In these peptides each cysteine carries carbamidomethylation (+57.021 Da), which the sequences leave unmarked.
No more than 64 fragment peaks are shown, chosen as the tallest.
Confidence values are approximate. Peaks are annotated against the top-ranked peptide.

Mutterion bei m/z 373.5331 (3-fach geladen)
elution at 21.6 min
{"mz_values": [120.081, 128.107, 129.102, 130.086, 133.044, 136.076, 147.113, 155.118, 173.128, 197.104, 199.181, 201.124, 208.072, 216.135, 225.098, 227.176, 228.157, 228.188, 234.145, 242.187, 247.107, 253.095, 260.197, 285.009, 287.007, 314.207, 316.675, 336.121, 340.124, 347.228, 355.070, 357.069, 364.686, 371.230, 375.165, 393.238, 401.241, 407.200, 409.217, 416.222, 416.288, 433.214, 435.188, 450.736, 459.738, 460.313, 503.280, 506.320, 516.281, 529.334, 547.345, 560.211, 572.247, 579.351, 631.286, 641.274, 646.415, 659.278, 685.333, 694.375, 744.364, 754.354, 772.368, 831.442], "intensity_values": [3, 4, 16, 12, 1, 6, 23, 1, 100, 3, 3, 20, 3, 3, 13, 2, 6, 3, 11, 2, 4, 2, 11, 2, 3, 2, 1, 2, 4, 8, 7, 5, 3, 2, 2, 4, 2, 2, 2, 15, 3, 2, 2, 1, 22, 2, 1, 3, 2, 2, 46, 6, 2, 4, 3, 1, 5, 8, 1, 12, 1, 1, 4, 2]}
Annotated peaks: y1 +K 147.113, y2 +L 260.197, y4 +GV 416.288, y5 +Y 579.351, y6 +D 694.375, y7 +H 831.442, y7(2+) 416.222, y8(2+) +S 459.738, y9(2+) +L 516.281, b2 +SL 201.124, y1-H2O 129.102, y1-NH3 130.086, y2-H2O 242.187, y8-H2O(2+) 450.736, b4-H2O 407.200, a2 173.128, int SH-CO 197.104, int SH 225.098, int HD 253.095, int DYG 336.121, int SHD 340.124, int DYGV 435.188, immonium Y 136.076
Match: SLSHDYGVLK (99%)
Molecular formula: C50H79N13O16
Calculated monoisotopic mass: 1117.5768 Da
Error: +0.6 ppm
Share of listed intensity explained: 61%
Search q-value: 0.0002
Neutral mass: 1117.577 Da
Residues the ladder does not order: G7-V8
Probable co-eluting peptide: TVSLLSK [z=2] - y2 234.145, y3 347.228, b4 401.241, y4 460.313, y5 547.345, y6 646.415

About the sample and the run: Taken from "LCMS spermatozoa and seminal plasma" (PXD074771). Species of origin: Equus caballus. The sample: material: spermatozoa (semen pellet). The digesting enzyme was trypsin. Tandem mass spectra were obtained on Q Exactive HF by means of HCD fragmentation.